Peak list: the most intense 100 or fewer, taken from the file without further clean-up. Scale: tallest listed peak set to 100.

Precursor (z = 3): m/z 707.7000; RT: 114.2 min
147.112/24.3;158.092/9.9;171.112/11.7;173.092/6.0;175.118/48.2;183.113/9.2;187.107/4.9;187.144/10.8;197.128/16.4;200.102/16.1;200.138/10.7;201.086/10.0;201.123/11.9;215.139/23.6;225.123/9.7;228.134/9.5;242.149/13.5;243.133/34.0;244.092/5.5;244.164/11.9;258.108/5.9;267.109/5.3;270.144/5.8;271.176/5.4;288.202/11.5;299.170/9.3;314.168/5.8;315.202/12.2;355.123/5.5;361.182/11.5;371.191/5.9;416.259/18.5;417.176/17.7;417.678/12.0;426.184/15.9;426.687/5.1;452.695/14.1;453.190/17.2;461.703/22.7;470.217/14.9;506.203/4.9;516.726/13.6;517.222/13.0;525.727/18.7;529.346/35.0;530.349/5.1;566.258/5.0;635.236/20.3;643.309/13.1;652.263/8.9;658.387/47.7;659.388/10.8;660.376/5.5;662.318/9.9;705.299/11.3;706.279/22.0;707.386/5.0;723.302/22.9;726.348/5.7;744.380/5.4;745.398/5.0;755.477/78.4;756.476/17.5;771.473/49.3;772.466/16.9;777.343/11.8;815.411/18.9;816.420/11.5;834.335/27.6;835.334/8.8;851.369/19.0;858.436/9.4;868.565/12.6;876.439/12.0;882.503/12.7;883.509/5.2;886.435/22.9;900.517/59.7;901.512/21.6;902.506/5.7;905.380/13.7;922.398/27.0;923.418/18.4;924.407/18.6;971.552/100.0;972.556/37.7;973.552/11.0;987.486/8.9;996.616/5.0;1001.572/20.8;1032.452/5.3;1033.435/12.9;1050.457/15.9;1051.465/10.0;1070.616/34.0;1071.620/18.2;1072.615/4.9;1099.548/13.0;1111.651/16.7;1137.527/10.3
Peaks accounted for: 158.092 y1-NH3, 171.112 internal VA, 173.092 internal EA-CO, 175.118 y1, 200.102 internal AQ, 200.138 internal QV-CO, 201.086 internal EA, 215.139 internal EL-CO, 225.123 internal EL-H2O, 228.134 internal QV, 242.149 internal LQ, 243.133 internal EL, 258.108 b2, 267.109 internal HE, 271.176 y2-NH3, 288.202 y2, 299.170 internal AQV, 314.168 internal AEL, 371.191 internal ELQ, 416.259 y3, 417.176 b7-H2O++, 417.678 b7-H2O++ M+1, 426.184 b7++, 426.687 b7++ M+1, 452.695 b8-H2O++, 453.190 b8-NH3++, 461.703 b8++, 506.203 b4-NH3, 516.726 b9-H2O++, 525.727 b9++, 529.346 y4, 530.349 y4 M+1, 566.258 b10-H2O++, 635.236 b5-NH3, 652.263 b5, 658.387 y5, 659.388 y5 M+1, 705.299 b6-H2O, 723.302 b6, 771.473 y6, 834.335 b7-NH3, 835.334 b7-NH3 M+1, 851.369 b7, 882.503 y7-H2O, 883.509 y7-H2O M+1, 900.517 y7, 905.380 b8-NH3, 922.398 b8, 971.552 y8, 972.556 y8 M+1, 973.552 y8 M+2, 1032.452 b9-H2O, 1033.435 b9-NH3, 1050.457 b9, 1051.465 b9 M+1, 1070.616 y9, 1071.620 y9 M+1, 1072.615 y9 M+2
Assignment: QEQHEAQAQVAELELQLR via the M+1 peak (confidence 90%)
Modified residues: none | Backbone bonds with an ion: 14 of 17 | Taxon: Homo sapiens | Residues the ladder does not order: Q1-E2, Q3-E5

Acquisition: The sample analysed here came from Homo sapiens. Sample conditions: material: colon mucosa biopsy (sigmoid); clinical group: healthy control; method: nanoLC C18, Q Exactive Plus, positive DDA, label-free. Cleaved with trypsin. Fragment ions were generated by HCD.